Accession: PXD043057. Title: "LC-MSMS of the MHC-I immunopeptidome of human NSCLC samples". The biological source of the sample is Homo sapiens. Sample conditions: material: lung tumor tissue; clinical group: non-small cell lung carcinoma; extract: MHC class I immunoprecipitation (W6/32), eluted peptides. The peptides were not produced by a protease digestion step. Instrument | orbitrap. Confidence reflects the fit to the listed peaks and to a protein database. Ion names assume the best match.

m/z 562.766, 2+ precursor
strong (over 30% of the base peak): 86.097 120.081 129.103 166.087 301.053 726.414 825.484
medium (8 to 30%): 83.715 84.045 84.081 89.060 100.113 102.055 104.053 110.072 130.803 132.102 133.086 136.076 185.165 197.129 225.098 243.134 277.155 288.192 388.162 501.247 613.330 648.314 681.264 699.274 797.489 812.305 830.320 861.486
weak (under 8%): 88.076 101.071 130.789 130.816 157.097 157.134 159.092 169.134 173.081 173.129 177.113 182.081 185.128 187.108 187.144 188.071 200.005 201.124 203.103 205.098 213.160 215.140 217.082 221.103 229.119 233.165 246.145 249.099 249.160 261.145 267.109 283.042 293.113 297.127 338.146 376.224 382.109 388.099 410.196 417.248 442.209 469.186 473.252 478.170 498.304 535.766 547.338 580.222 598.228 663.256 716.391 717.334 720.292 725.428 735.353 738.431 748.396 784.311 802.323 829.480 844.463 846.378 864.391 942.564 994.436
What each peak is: 132.10 = y1 +I, 261.15 = y2 +E, 225.10 = b2 +SH, 388.16 = b3 +Y, 501.25 = b4 +L, 648.31 = b5 +F, 735.35 = b6 +S, 864.39 = b7 +E, 243.13 = y2-H2O, 717.33 = b6-H2O, 846.38 = b7-H2O, 473.25 = a4, 84.05 = imm E-H2O, 86.10 = imm L/I, 102.06 = imm E, 110.07 = imm H, 120.08 = imm F, 136.08 = imm Y
Sequences that fit:
#1 SHYLFSEEI	99%
Mods: none | Calculated mass: 1123.5186 Da | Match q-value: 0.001 | Source protein: Cytokine receptor common subunit gamma (IL2RG, P31785) | Taxon: Homo sapiens | Precursor neutral mass: 1123.517 Da